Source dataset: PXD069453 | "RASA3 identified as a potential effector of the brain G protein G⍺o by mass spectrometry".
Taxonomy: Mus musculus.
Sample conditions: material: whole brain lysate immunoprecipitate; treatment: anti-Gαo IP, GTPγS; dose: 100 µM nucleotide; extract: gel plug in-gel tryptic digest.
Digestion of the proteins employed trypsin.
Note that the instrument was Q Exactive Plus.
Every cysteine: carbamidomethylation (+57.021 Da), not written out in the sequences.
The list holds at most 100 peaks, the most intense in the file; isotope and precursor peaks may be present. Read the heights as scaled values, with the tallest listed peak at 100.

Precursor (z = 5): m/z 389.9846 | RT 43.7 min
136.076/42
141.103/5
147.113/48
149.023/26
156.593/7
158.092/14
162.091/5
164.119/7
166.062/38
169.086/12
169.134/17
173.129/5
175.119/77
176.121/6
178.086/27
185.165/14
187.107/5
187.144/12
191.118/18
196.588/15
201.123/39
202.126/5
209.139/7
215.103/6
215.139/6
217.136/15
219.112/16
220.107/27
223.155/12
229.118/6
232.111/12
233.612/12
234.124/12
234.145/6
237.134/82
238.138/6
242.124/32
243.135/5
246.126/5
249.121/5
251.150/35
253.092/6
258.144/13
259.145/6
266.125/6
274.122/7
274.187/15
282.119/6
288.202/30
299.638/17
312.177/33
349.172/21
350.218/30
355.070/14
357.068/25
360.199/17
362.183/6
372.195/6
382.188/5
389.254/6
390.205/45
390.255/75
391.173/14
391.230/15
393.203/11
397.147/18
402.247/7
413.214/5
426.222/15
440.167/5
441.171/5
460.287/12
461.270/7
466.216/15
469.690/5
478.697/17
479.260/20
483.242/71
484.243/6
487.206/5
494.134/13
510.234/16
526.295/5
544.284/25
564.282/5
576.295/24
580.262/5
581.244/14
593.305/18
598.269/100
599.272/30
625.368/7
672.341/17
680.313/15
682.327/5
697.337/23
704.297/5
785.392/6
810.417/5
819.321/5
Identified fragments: 156.593 y2²⁺ | 158.092 y1-NH3 | 175.119 y1 | 176.121 y1 13C | 187.107 int VD-CO | 201.123 int DI-CO | 202.126 int DI-CO 13C | 209.139 a2 | 215.103 int VD | 215.139 int LE-CO | 223.155 int HL-CO | 229.118 int DI | 233.612 y4-NH3²⁺ | 237.134 b2 | 238.138 b2 13C | 242.124 y4²⁺ | 243.135 int LE | 251.150 int HL | 253.092 int HD | 282.119 int GSH | 299.638 y5²⁺ | 312.177 y2 | 349.172 y6²⁺ | 350.218 b3 | 397.147 int GSHD | 426.222 y3 | 466.216 y4-NH3 | 479.260 b4 | 483.242 y4 | 484.243 y4 13C | 580.262 y5-H2O | 581.244 y5-NH3 | 593.305 b5 | 598.269 y5 | 599.272 y5 13C | 680.313 y6-NH3 | 697.337 y6 | 810.417 y7
Top hit: VHLENM[+15.9949]GSHDIVDGNHR (0.99)
Elemental formula: C79H124N28O28S | Calculated mass: 1944.8861 Da | Explained intensity: 48% | Bonds covered: 11 of 16 | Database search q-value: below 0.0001